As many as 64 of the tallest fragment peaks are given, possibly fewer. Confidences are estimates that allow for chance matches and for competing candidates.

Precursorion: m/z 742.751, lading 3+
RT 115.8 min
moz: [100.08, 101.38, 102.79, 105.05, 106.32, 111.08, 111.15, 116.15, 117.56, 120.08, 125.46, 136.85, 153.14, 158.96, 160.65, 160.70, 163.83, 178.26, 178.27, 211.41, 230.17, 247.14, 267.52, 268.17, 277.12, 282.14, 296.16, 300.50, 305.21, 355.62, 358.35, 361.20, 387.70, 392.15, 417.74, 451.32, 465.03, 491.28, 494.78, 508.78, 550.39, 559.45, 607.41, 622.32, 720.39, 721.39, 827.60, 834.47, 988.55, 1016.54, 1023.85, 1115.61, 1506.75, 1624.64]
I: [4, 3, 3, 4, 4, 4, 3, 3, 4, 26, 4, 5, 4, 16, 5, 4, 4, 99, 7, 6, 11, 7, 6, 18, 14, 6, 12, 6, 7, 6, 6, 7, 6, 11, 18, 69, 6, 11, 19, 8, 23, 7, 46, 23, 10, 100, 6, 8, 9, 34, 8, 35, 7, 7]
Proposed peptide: [TMTpro]-ADMVIE[Dehydrated]AVFEDLGVK[TMTpro] (confidence 0.90)
Theoretical neutral mass: 2225.2263 Da | Share of listed intensity explained: 57% | Bonds covered: 10 of 14 | Precursor neutral mass: 2225.231 Da | Order not shown by the fragments: A1-D2, E6-A7, F9-D11
Peak labels: 120.08 [Imm-F], 247.14 [int. VF], 277.12 [int. FE], 282.14 [int. E[Dehydrated]AV], 296.16 [int. IE[Dehydrated]A], 305.21 [whole tag], 392.15 [int. FED], 451.32 [y1], 491.28 [b2], 550.39 [y2], 607.41 [y3], 622.32 [b3], 721.39 [b4], 834.47 [b5], 988.55 [a7], 1016.54 [b7], 1115.61 [b8], 1506.75 [b11]

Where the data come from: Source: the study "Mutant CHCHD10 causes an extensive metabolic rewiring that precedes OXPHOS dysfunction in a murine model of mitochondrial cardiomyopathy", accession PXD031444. Sample species: Mus musculus. Sample details: material: heart. The proteins had been digested by trypsin. Instrument: Orbitrap Fusion Lumos, HCD.